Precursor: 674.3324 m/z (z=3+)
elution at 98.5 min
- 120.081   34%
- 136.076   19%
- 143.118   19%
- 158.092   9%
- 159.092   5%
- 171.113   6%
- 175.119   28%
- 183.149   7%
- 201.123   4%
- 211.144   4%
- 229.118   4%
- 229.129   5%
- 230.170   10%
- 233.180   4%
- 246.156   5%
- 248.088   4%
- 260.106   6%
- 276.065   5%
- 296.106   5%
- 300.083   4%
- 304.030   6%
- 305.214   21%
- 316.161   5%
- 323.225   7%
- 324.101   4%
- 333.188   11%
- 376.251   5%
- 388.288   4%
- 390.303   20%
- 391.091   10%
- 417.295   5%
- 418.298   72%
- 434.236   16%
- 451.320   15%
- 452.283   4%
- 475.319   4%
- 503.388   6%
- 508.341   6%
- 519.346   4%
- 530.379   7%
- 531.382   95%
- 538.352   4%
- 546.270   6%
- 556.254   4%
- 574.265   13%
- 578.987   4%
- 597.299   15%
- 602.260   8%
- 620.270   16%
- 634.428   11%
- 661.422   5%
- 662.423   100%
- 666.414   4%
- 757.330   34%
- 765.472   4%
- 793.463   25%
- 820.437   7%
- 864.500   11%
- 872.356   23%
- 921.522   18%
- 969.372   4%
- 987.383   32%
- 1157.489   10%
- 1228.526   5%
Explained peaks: y1+ +R 175.119, y2+ +A 246.156, y3+ +S 333.188, y4+ +T 434.236, y5+ +Y 597.299, y6+ +C[Carbamidomethyl] 757.330, y7+ +D 872.356, y8+ +D 987.383, y10+ +GI 1157.489, y11+ +A 1228.526, b1+ +[TMTpro]-L 418.298, b2+ +L 531.382, b3+ +M 662.423, b4+ +M 793.463, b5+ +A 864.500, b6+ +G 921.522, y1-NH3+ 158.092, y2-NH3+ 229.129, y3-NH3+ 316.161, y8-H2O+ 969.372, a1+ 390.303, a2+ 503.388, a3+ 634.428, a4+ 765.472, int GI-CO 143.118, int GI 171.113, int ID-CO 201.123, int ID 229.118, int MAG 260.106, int DC[Carbamidomethyl] 276.065, int C[Carbamidomethyl]Y-CO 296.106, int C[Carbamidomethyl]Y 324.101, int DDC[Carbamidomethyl] 391.091, Y immonium 136.076, cleaved tag 305.214
Potential peptides: {"[TMTpro]-LLMMAGIDDC[Carbamidomethyl]YTSAR": "99%"}
Formula: C79[13C]7H142N20[15N]2O27S3
Calculated mass: 2019.9752 Da
Mass error: +0.1 ppm
Bond coverage: 14 of 14
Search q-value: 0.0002
Measured neutral mass: 2019.975 Da
Residues whose order the peaks leave open: none

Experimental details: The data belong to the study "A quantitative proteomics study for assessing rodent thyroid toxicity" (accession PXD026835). The biological material was derived from Rattus norvegicus. Sample conditions: strain: Wistar (RjHan:WI), male; material: liver; fraction: 2. Enzyme: trypsin. Instrument used: Q Exactive HF. Fragmentation used: HCD.